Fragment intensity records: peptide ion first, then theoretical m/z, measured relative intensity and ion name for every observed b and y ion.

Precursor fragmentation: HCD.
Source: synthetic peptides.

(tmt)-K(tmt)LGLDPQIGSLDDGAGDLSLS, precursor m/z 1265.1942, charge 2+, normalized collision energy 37
219.134/20 = y2|587.428/220 = b1|700.512/90 = b2|734.450/100 = b10²⁺|757.534/80 = b3|790.992/20 = b11²⁺|848.506/80 = b12²⁺|870.618/100 = b4|
906.019/100 = b13²⁺|934.530/50 = b14²⁺|970.049/20 = b15²⁺|985.645/999 = b5|998.559/20 = b16²⁺|1056.073/70 = b17²⁺|1112.615/10 = b18²⁺|1210.756/100 = b7|
1323.840/50 = b8|1380.861/20 = b9|1467.894/10 = b10

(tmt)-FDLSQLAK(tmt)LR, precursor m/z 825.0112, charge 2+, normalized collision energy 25
175.119/440 = y1|288.203/100 = y2|377.239/280 = b1|492.266/999 = b2|579.382/909 = y8²⁺|605.350/210 = b3|636.896/70 = y9²⁺|645.461/110 = y3|
692.382/110 = b4|716.498/150 = y4|737.955/180 = b9²⁺|820.440/120 = b5|829.582/110 = y5|933.524/160 = b6|957.641/100 = y6|1004.561/110 = b7|
1044.673/280 = y7|1157.757/829 = y8|1272.784/260 = y9|1474.903/260 = b9

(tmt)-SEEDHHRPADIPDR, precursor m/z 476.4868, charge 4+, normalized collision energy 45
175.119/999 = y1|194.103/50 = y3²⁺|290.146/140 = y2|317.202/180 = b1|387.199/430 = y3|405.211/10 = y10³⁺|406.534/10 = b8³⁺|414.190/50 = b5²⁺|
430.213/20 = b9³⁺|446.245/310 = b2|468.555/20 = b10³⁺|470.254/40 = y8²⁺|482.720/20 = b6²⁺|500.283/380 = y4|538.783/90 = y9²⁺|560.770/20 = b7²⁺|
575.287/200 = b3|607.313/20 = y10²⁺|615.310/50 = y5|644.815/10 = b9²⁺|686.347/40 = y6|690.314/649 = b4|702.329/40 = b10²⁺|783.400/200 = y7|
827.373/100 = b5|964.432/20 = b6

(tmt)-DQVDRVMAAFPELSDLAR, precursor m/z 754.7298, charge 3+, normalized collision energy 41
175.119/809 = y1|246.156/110 = y2|345.197/300 = b1|359.240/999 = y3|422.230/240 = b5²⁺|450.743/70 = y8²⁺|471.764/40 = b6²⁺|473.256/220 = b2|
474.267/100 = y4|537.284/150 = b7²⁺|561.299/130 = y5|572.324/230 = b3|572.803/210 = b8²⁺|595.314/30 = y11²⁺|608.321/390 = b9²⁺|674.383/300 = y6|
681.856/360 = b10²⁺|687.351/270 = b4|730.382/50 = b11²⁺|788.419/130 = y14²⁺|794.903/250 = b12²⁺|803.426/120 = y7|843.452/30 = b5|851.445/30 = b13²⁺|
895.467/10 = y16²⁺|900.479/370 = y8|952.475/150 = b15²⁺|959.496/90 = y17²⁺|1009.017/10 = b16²⁺|1044.535/20 = b17²⁺|1047.547/80 = y9|1073.561/10 = b7|
1118.584/90 = y10|1144.598/20 = b8|1189.621/80 = y11|1215.635/50 = b9|1320.662/60 = y12|1362.704/30 = b10|1419.730/30 = y13

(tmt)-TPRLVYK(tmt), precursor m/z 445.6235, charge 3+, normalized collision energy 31
270.173/90 = y2²⁺|292.690/470 = b3²⁺|319.707/20 = y3²⁺|331.218/240 = b1|349.232/60 = b4²⁺|376.276/470 = y1|398.766/60 = b5²⁺|480.297/80 = b6²⁺|
502.826/240 = y6²⁺|539.339/999 = y2|638.407/290 = y3|751.492/250 = y4|796.524/10 = b5

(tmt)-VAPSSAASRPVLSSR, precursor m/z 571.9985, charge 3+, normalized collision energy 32
175.119/310 = y1|262.151/20 = y2|329.239/260 = b1|329.698/120 = y6²⁺|349.183/50 = y3|400.276/270 = b2|407.748/30 = y7²⁺|451.264/20 = y8²⁺|
462.267/70 = y4|486.783/30 = y9²⁺|522.301/20 = y10²⁺|528.804/669 = b9²⁺|561.336/40 = y5|584.361/70 = b4|609.333/20 = y12²⁺|626.864/130 = b11²⁺|
657.860/430 = y13²⁺|658.388/999 = y6|671.393/170 = b5|683.406/250 = b12²⁺|693.378/719 = y14²⁺|726.922/280 = b13²⁺|742.430/180 = b6|770.438/440 = b14²⁺|
813.467/100 = b7|900.499/40 = b8

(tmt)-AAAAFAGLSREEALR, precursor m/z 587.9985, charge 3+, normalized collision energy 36
175.119/999 = y1|288.203/190 = y2|301.207/270 = b1|359.240/160 = y3|372.244/110 = b2|443.282/340 = b3|488.283/110 = y4|514.319/609 = b4|
617.325/160 = y5|661.387/330 = b5|702.378/350 = b12²⁺|731.394/190 = y14²⁺|732.424/200 = b6|737.896/200 = b13²⁺|789.446/170 = b7|794.438/150 = b14²⁺

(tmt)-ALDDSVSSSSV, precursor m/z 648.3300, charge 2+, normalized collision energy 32
118.086/100 = y1|205.118/500 = y2|292.150/90 = y3|301.207/40 = b1|414.291/70 = b2|466.214/50 = y5|529.318/120 = b3|644.345/370 = b4|
731.377/999 = b5|830.446/739 = b6|917.478/300 = b7|1004.510/160 = b8|1091.542/110 = b9

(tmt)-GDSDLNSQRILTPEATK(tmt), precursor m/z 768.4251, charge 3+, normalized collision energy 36
287.192/88 = b1|376.276/411 = y1|387.732/176 = y5²⁺|402.219/558 = b2|438.255/59 = y6²⁺|477.323/235 = y2|489.251/59 = b3|548.361/411 = y3|
601.802/382 = b9²⁺|604.278/999 = b4|629.390/29 = y9²⁺|658.344/88 = b10²⁺|677.403/118 = y4|693.419/59 = y10²⁺|714.886/118 = b11²⁺|717.362/235 = b5|
736.935/59 = y11²⁺|765.410/147 = b12²⁺|774.456/852 = y5|793.957/29 = y12²⁺|831.405/235 = b6|850.499/617 = y13²⁺|875.504/264 = y6|878.457/206 = b14²⁺|
908.012/29 = y14²⁺|913.976/88 = b15²⁺|918.437/118 = b7|951.528/264 = y15²⁺|964.500/59 = b16²⁺|988.588/176 = y7|1009.042/29 = y16²⁺|1046.495/88 = b8|
1101.672/118 = y8|1529.812/29 = b12

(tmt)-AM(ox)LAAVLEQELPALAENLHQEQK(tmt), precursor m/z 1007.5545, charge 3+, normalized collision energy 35
301.207/100 = b1|317.192/20 = y3²⁺|376.276/220 = y1|448.243/90 = b2|449.751/200 = y5²⁺|504.334/280 = y2|506.293/30 = y6²⁺|561.327/110 = b3|
563.314/70 = y7²⁺|627.836/40 = y8²⁺|632.364/260 = b4|633.377/480 = y3|663.354/80 = y9²⁺|703.401/619 = b5|719.896/70 = y10²⁺|761.435/569 = y4|
802.469/999 = b6|803.941/290 = y12²⁺|860.483/40 = y13²⁺|898.494/629 = y5|915.553/480 = b7|1011.578/160 = y6|1044.596/400 = b8|1125.621/180 = y7|
1172.655/80 = b9|1254.664/190 = y8|1301.697/250 = b10|1325.701/240 = y9|1414.781/200 = b11|1438.785/90 = y10|1509.822/80 = y11|1511.834/40 = b12|
1606.875/529 = y12|1695.955/10 = b14|1719.959/30 = y13|1849.002/20 = y14

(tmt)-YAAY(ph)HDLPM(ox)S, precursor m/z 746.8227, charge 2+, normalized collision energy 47
253.085/609 = y2|350.138/430 = y3|393.234/340 = b1|458.202/160 = b5²⁺|464.271/460 = b2|515.715/500 = b6²⁺|535.308/999 = b3|778.337/999 = b4|
915.396/60 = b5|1030.423/150 = b6